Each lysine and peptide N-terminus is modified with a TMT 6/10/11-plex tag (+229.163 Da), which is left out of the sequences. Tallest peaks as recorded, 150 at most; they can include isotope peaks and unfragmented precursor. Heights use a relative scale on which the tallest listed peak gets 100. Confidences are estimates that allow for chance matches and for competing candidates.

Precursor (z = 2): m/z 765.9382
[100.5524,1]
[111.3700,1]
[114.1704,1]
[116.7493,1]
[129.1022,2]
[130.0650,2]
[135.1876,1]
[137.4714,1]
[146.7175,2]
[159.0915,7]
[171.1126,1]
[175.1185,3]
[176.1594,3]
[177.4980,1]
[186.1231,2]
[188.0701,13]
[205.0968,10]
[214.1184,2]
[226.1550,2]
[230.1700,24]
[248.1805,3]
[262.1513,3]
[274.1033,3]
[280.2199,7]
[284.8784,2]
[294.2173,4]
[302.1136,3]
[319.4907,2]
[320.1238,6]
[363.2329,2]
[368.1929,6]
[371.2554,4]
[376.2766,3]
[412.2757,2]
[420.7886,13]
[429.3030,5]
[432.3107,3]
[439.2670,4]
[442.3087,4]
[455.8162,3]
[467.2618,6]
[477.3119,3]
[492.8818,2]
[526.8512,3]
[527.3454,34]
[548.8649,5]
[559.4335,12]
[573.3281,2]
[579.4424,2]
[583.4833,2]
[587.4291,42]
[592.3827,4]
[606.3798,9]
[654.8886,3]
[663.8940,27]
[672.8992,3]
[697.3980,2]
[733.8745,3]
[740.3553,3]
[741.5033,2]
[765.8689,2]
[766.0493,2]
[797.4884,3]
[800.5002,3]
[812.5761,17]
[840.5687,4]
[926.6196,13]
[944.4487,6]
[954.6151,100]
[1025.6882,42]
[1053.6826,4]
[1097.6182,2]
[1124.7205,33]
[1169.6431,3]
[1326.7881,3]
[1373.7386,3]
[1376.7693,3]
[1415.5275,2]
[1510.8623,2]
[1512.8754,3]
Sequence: KPGVNVASDW
How sure: secure, 99%
Other candidates: none in contention
Precursor mass error: +0.7 ppm
Share of listed intensity explained: 73%
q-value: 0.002
Protein match: Neutral alpha-glucosidase AB (GANAB, A0A8C0MBF0)
Protein positions: 952-961
Precursor neutral mass: 1529.862 Da
Ion assignments:
159.0915	W immonium
171.1126	int. VA
186.1231	int. VN-CO
205.0968	y1
214.1184	int. VN
230.1700	whole tag
274.1033	int. ASD
302.1136	y2-H2O
320.1238	y2
368.1929	int. PGVN
467.2618	int. PGVNV
527.3454	b6²⁺
559.4335	a1
587.4291	b1
606.3798	b8²⁺
654.8886	b9-H2O²⁺
663.8940	b9²⁺
741.5033	b3
812.5761	a4
840.5687	b4
926.6196	a5
944.4487	y9
954.6151	b5
1025.6882	a6
1053.6826	b6
1124.7205	b7
1326.7881	b9

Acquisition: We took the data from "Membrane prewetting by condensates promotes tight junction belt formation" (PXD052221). Species of origin: Canis lupus familiaris. Protease used: trypsin. Acquisition was done on Orbitrap Fusion Lumos.